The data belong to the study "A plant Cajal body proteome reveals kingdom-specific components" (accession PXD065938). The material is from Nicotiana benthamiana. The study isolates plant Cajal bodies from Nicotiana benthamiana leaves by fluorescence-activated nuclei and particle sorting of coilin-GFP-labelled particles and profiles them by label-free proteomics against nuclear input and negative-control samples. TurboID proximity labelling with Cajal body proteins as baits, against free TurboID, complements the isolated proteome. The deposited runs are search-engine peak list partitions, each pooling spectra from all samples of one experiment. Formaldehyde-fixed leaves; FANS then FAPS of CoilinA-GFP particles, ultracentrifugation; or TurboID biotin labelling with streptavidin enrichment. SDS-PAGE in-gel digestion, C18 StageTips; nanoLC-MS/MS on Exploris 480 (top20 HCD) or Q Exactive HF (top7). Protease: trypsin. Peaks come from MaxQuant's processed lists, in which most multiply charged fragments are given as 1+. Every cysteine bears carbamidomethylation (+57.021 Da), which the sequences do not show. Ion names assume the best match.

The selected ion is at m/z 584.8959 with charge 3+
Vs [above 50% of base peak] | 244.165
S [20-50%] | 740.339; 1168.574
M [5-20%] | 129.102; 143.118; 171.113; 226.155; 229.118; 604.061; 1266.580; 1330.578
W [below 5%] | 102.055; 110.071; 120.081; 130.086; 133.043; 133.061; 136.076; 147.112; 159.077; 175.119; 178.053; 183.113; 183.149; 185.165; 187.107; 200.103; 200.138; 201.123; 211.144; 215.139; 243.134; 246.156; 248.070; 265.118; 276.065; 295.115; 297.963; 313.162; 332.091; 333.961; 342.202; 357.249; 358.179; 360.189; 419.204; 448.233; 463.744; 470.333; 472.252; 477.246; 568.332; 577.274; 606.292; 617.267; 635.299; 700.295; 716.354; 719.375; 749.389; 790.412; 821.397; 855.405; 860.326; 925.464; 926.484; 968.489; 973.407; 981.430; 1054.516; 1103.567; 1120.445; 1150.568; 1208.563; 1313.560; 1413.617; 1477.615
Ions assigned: [(175.119, "y1 +R"), (700.295, "y6"), (860.326, "y7 +C"), (973.407, "y8 +I"), (1120.445, "y9 +M(ox)"), (617.267, "y10^2 +L"), (1330.578, "y11 +P"), (1477.615, "y12 +M(ox)"), (276.065, "b2 +DC"), (1266.580, "y11-CH4SO"), (1313.560, "y11-NH3"), (1413.617, "y12-CH4SO"), (248.070, "a2"), (110.071, "H immonium"), (133.043, "C(cam) immonium")]
Top candidate: DCM(ox)PLM(ox)ICHNCGGR
ID confidence: high, 90%
PTMs: oxidation on M3 and oxidation on M6
Formula: C66H109N23O23S5
Calculated monoisotopic mass: 1751.6670 Da
Share of listed intensity explained: 15%
Bond coverage: 8 of 13
Precursor neutral mass: 1751.666 Da
Order not fixed by the main ion series: D1-C2, H9-G13